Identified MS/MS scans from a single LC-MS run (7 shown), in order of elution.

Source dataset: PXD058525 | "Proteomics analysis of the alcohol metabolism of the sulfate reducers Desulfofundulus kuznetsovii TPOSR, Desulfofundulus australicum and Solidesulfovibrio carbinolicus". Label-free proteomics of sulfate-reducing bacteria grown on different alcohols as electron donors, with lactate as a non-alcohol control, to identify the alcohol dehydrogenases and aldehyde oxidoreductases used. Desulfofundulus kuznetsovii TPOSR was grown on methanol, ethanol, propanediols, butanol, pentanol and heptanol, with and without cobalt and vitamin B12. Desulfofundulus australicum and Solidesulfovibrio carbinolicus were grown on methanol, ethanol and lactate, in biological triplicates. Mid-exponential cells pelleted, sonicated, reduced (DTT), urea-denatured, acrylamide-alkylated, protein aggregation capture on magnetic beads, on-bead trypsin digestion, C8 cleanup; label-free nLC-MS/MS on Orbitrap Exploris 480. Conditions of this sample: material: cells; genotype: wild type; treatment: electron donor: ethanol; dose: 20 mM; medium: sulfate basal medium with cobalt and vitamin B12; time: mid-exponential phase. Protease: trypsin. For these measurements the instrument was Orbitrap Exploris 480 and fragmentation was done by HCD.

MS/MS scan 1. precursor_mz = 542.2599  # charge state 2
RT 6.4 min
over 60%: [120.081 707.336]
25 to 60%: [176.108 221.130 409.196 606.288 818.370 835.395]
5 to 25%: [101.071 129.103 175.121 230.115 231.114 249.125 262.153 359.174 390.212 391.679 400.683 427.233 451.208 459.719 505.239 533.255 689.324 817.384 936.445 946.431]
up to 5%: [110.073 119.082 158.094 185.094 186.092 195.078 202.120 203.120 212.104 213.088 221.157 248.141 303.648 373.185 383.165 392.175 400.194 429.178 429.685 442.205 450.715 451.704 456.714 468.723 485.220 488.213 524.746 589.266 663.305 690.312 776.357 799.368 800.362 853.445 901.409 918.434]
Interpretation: FTQTTDQSR
Estimated probability: 99%
Precursor error: +5.5 ppm; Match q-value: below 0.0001; Measured neutral mass: 1082.505 Da; Order not fixed by the main ion series: none
Fragment matches: y1 175.121 | y2 262.153 | y3 390.212 | y4 505.239 | y5 606.288 | y5(2+) 303.648 | y6 707.336 | y7 835.395 | y8 936.445 | y8(2+) 468.723 | b2 249.125 | y1-NH3 158.094 | y3-NH3 373.185 | y4-NH3 488.213 | y5-NH3 589.266 | y6-H2O 689.324 | y6-NH3 690.312 | y7-H2O 817.384 | y7-NH3 818.370 | y7-H2O(2+) 409.196 | y8-H2O 918.434 | y8-H2O(2+) 459.719 | b2-H2O 231.114 | b3-H2O 359.174 | a2 221.130 | prec-H2O(2+) 533.255 | int. TQ-CO 202.120 | int. TQ-H2O 212.104 | int. TQ 230.115 | Q immonium 101.071 | F immonium 120.081

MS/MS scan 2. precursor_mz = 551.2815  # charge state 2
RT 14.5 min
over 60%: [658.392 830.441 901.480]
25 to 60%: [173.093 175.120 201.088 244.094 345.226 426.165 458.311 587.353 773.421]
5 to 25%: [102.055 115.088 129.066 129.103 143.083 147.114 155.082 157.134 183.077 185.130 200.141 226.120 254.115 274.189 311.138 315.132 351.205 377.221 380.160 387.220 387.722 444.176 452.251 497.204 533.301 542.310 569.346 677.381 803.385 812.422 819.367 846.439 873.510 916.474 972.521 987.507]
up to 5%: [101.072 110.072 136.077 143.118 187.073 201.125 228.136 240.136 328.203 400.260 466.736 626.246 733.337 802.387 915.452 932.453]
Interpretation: EAAGDAELAVR
Estimated probability: 99%
Precursor error: +2.0 ppm; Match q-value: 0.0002; Measured neutral mass: 1100.548 Da; Order not fixed by the main ion series: none
Fragment matches: y1 175.120 | y2 274.189 | y3 345.226 | y4 458.311 | y5 587.353 | y6 658.392 | y7 773.421 | y8 830.441 | y9 901.480 | y10 972.521 | b2 201.088 | b5 444.176 | y3-NH3 328.203 | y5-H2O 569.346 | b2-H2O 183.077 | b3-H2O 254.115 | b4-H2O 311.138 | b5-H2O 426.165 | b6-H2O 497.204 | b7-H2O 626.246 | a1 102.055 | a2 173.093 | int. AG-CO 101.072 | int. AA-CO 115.088 | int. AG 129.066 | int. AA 143.083 | int. LA-CO 157.134 | int. LA 185.130 | int. DA 187.073 | int. AGD 244.094 | int. AAGD 315.132

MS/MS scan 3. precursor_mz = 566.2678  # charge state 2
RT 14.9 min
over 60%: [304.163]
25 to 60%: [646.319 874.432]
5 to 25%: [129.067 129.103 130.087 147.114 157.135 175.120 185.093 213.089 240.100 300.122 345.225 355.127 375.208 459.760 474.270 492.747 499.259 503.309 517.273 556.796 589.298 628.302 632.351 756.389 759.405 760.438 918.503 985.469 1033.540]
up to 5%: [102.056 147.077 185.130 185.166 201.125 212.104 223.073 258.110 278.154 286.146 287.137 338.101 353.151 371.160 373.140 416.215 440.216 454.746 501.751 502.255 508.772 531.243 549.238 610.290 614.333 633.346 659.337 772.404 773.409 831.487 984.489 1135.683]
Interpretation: EQDLGDEGLR
Estimated probability: 90%
Precursor error: +0.6 ppm; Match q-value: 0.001; Measured neutral mass: 1130.521 Da; Order not fixed by the main ion series: G8-L9
Fragment matches: y1 175.120 | y3 345.225 | y4 474.270 | y5 589.298 | y6 646.319 | y7 759.405 | y8 874.432 | y9(2+) 501.751 | b2 258.110 | b3 373.140 | y5-H2O(2+) 286.146 | y9-H2O 984.489 | y9-NH3 985.469 | y9-H2O(2+) 492.747 | b2-H2O 240.100 | b3-H2O 355.127 | a1 102.056 | y9(2+) 13C 502.255

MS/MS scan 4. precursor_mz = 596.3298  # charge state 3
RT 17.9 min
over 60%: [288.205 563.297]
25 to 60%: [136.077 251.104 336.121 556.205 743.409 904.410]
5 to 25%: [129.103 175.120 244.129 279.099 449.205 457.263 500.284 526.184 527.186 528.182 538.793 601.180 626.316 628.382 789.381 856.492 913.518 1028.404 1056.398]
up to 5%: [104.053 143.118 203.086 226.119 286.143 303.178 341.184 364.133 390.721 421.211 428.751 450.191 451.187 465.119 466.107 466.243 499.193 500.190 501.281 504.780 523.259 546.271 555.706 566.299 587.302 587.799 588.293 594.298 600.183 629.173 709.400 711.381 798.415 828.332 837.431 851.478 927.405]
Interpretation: AGRPVLDAAVDKAYGGAR
Estimated probability: 90%
Precursor error: +10.6 ppm; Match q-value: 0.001; Measured neutral mass: 1785.968 Da; Order not fixed by the main ion series: A1-D7, D11-K12, Y14-G15, G16-A17
Fragment matches: y1 175.120 | y3 303.178 | y5 523.259 | y6 594.298 | y8 837.431 | b7 709.400 | b8(2+) 390.721 | b9 851.478 | y12-H2O(2+) 588.293 | b17-NH3(2+) 798.415 | Y immonium 136.077
Apparently also in the isolation window: DYGLDKPDIR (2+, m/z 596.31): b2 279.099 | y2 288.205 | b3 336.121 | b4 449.205 | y4 500.284 | y5 628.382 | y6 743.409 | b7 789.381 | y7 856.492 | b8 904.410

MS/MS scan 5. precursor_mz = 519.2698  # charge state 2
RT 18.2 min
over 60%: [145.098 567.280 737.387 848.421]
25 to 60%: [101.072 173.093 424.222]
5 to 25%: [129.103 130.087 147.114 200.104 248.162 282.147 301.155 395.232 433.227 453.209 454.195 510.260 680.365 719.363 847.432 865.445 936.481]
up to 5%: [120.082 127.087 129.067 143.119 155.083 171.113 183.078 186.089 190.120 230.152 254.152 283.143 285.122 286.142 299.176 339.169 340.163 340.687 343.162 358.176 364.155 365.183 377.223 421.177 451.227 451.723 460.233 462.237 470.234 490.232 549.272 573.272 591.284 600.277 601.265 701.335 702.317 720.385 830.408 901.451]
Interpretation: TAQGLGDFTK
Estimated probability: 99%
Precursor error: +5.9 ppm; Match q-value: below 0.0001; Measured neutral mass: 1036.525 Da; Order not fixed by the main ion series: none
Fragment matches: y1 147.114 | y2 248.162 | y3 395.232 | y4 510.260 | y5 567.280 | y6 680.365 | y6(2+) 340.687 | y7 737.387 | y8 865.445 | y8(2+) 433.227 | y9 936.481 | b2 173.093 | b3 301.155 | b4 358.176 | y1-H2O 129.103 | y1-NH3 130.087 | y2-H2O 230.152 | y3-H2O 377.223 | y5-H2O 549.272 | y8-H2O 847.432 | y8-NH3 848.421 | y8-H2O(2+) 424.222 | y9-NH3(2+) 460.233 | b2-H2O 155.083 | b3-H2O 283.143 | b4-H2O 340.163 | a2 145.098 | int. GL-CO 143.119 | int. GL 171.113 | int. QG 186.089 | int. AQ 200.104 | int. LGD 286.142 | int. QGL 299.176 | int. GLGD 343.162 | int. DFT 364.155 | int. GDFT 421.177 | Q immonium 101.072 | F immonium 120.082

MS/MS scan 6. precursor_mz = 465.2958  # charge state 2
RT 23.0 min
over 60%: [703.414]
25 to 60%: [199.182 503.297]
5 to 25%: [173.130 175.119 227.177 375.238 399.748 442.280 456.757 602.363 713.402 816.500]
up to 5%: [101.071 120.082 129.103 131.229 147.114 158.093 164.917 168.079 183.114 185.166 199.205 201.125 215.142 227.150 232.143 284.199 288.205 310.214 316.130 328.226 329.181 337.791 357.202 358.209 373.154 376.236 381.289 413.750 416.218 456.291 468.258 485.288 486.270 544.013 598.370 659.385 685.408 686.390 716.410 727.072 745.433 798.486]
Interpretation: LLTVQSLR
Estimated probability: 99%
Precursor error: +7.0 ppm; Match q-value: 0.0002; Measured neutral mass: 928.577 Da; Order not fixed by the main ion series: none
Fragment matches: y1 175.119 | y2 288.205 | y3 375.238 | y4 503.297 | y5 602.363 | y6 703.414 | y7 816.500 | b2 227.177 | b3 328.226 | y1-NH3 158.093 | y3-NH3 358.209 | y4-H2O 485.288 | y4-NH3 486.270 | y6-H2O 685.408 | y6-NH3 686.390 | y7-H2O 798.486 | y7-H2O(2+) 399.748 | b3-H2O 310.214 | a2 199.182 | prec-H2O(2+) 456.291 | int. TV-CO 173.130 | int. TV-H2O 183.114 | int. TV 201.125 | int. LT 215.142 | int. TVQ 329.181 | int. TVQS 416.218 | Q immonium 101.071

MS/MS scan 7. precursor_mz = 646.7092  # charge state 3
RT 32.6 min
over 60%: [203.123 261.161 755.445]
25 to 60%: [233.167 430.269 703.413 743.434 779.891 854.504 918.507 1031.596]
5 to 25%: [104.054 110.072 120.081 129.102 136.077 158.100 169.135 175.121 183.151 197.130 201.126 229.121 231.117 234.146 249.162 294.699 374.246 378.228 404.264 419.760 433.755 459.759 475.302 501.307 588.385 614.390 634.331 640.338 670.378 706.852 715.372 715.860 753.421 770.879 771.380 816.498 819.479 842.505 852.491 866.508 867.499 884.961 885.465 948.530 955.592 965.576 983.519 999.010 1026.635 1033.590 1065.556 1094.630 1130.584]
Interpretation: MVPVKEGELLVELAPVSK
Estimated probability: 90%
Precursor error: +7.7 ppm; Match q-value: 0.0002; Measured neutral mass: 1937.106 Da; Order not fixed by the main ion series: M1-V2, P3-L9, P15-V16, S17-K18
Fragment matches: y2 234.146 | y4 430.269 | y5 501.307 | y6 614.390 | y7 743.434 | y8 842.505 | y9 955.592 | y16(2+) 854.504 | b2 231.117 | y1-H2O 129.102 | a2 203.123 | int. PVKEGE 640.338 | M immonium 104.054